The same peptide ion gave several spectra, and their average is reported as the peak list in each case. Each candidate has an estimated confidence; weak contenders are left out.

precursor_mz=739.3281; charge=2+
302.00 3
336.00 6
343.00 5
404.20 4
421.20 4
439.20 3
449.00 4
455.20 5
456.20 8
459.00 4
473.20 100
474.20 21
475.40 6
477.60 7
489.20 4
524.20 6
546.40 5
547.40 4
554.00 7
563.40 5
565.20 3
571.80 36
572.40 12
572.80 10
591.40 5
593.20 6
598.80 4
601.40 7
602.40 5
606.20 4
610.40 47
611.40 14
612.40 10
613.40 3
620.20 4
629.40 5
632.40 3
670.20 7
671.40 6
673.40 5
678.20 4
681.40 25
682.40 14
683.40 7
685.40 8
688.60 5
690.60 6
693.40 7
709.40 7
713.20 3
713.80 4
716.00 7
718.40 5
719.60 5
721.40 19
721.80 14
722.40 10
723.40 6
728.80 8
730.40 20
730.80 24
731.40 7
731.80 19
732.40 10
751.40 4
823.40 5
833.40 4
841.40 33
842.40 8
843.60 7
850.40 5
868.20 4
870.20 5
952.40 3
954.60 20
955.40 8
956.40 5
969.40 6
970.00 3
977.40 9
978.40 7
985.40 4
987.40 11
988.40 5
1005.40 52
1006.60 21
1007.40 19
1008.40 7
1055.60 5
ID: YGDSTLC(+57.02)AHPNSR (very strong, 99%)
Mods: carbamidomethylation on C7 | Molecular formula: C60H92N20O22S | Calculated mass: 1476.6416 Da | Explained intensity: 51% | Cleavages seen: 7 of 12 | Order taken from the database: Y1-D3, P10-R13
Assigned peaks:
| m/z | ion |
|---|---|
| 456.20 | y4-NH3 |
| 473.20 | y4 |
| 474.20 | y4 iso1 |
| 524.20 | b5 |
| 571.80 | y10 2+ |
| 610.40 | y5 |
| 611.40 | y5 iso1 |
| 681.40 | y6 |
| 682.40 | y6 iso1 |
| 730.40 | precursor-H2O 2+ |
| 823.40 | y7-H2O |
| 841.40 | y7 |
| 842.40 | y7 iso1 |
| 850.40 | b8-H2O |
| 954.60 | y8 |
| 955.40 | y8 iso1 |
| 987.40 | b9-H2O |
| 988.40 | b9-H2O iso1 |
| 1005.40 | b9 |
| 1006.60 | b9 iso1 |
| 1055.60 | y9 |

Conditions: The sample comes from Danio rerio. The technique used to fragment the peptides was CID. Fragments were measured at unit resolution, so match them within 0.5 m/z.